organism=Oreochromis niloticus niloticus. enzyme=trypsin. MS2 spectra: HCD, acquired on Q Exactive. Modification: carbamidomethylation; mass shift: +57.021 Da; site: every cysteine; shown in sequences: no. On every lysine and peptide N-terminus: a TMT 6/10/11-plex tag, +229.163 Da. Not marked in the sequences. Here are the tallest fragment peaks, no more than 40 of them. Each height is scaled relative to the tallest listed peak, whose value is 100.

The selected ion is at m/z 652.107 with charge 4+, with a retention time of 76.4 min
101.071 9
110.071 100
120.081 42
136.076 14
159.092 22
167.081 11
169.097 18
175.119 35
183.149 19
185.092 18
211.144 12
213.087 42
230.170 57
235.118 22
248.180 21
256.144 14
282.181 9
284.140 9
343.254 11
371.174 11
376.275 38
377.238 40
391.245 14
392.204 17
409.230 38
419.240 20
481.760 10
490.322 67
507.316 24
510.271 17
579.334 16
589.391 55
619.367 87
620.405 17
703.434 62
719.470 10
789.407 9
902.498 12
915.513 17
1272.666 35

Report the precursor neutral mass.
Evaluating 4 × (m/z − 1.00728) gives 2604.399 Da.

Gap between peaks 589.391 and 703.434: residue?
Subtraction gives 114.043, which matches the residue mass of asparagine (N) (114.043).

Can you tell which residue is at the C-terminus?
R (arginine).

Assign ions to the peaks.
- y1, 175.119
- y3, 409.230
- y5, 619.367
- y7, 902.498
- y10, 1272.666
- b1, 377.238
- b2, 490.322
- b3, 589.391
- b4, 703.434
- b6, 915.513
- y3-NH3, 392.204
- internal PA, 169.097
- internal PI-CO, 183.149
- internal PD-CO, 185.092
- internal PI, 211.144
- internal PD, 213.087
- internal HP, 235.118
- internal PW-CO, 256.144
- internal PAL, 282.181
- internal PW, 284.140
- internal PIC, 371.174
- internal PALH, 419.240
- imm. H, 110.071
- imm. F, 120.081
- imm. W, 159.092
- cleaved tag, 230.170

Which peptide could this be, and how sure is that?
FLVNPDPALHPICPWPLPHR
Posterior probability: 99%

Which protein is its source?
Cystatin domain-containing protein (LOC109194353, A0A669BRP4), residues 353 to 372.

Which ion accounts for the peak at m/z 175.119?
The annotation at m/z 175.119 is y1, which stands for the last residue (R), charge 1+.

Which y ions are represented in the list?
y1, y3, y5, y7 and y10.

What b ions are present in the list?
b1, b2, b3, b4 and b6.